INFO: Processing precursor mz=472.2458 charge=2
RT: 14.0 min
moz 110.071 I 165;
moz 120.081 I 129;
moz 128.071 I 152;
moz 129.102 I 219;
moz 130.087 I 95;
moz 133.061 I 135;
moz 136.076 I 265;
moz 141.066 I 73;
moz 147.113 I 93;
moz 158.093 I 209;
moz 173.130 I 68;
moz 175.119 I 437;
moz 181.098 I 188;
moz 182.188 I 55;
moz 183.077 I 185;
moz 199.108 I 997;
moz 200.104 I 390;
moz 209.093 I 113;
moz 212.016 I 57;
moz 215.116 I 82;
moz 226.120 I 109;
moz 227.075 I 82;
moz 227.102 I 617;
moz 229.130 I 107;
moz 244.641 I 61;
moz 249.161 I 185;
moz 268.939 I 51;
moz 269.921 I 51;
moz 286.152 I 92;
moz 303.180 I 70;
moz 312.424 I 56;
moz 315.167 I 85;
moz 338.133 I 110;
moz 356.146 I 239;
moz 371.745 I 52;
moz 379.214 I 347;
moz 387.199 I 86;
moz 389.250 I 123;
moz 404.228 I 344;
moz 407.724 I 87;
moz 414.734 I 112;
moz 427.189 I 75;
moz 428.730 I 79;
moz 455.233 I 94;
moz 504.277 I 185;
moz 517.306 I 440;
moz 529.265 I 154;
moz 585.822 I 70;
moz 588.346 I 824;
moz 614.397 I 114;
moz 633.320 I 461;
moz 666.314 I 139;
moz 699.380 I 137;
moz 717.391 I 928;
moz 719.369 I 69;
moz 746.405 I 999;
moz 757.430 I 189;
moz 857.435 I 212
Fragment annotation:
ion	m/z
y1 +R	175.119
y2 +Q	303.180
y3 +T	404.228
y4 +L	517.306
y5 +A	588.346
y6 +E	717.391
b2 +[Delta:H(2)C(2)]-EA	227.102
b3 +E	356.146
b4 +A	427.189
y1-NH3	158.093
y2-NH3	286.152
y3-NH3	387.199
y6-H2O	699.380
b2-H2O	209.093
b3-H2O	338.133
a1	128.071
a2	199.108
Matches:
1. [Delta:H(2)C(2)]-EAEALTQR - 85%
Mods: an acetaldehyde adduct on the N-terminus
Theoretical neutral mass: 942.4771 Da
Precursor mass error: -0.0 ppm
Share of listed intensity explained: 48%
Source protein: Myosin-14 (MYH14, Q7Z406)
Protein's organism: Homo sapiens
Measured neutral mass: 942.477 Da
Order taken from the database: E1-A2

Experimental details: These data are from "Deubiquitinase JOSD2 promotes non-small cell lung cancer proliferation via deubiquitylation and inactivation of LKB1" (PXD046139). Origin (species): Homo sapiens. Digestion was done with trypsin. Acquired on Q Exactive Plus with HCD.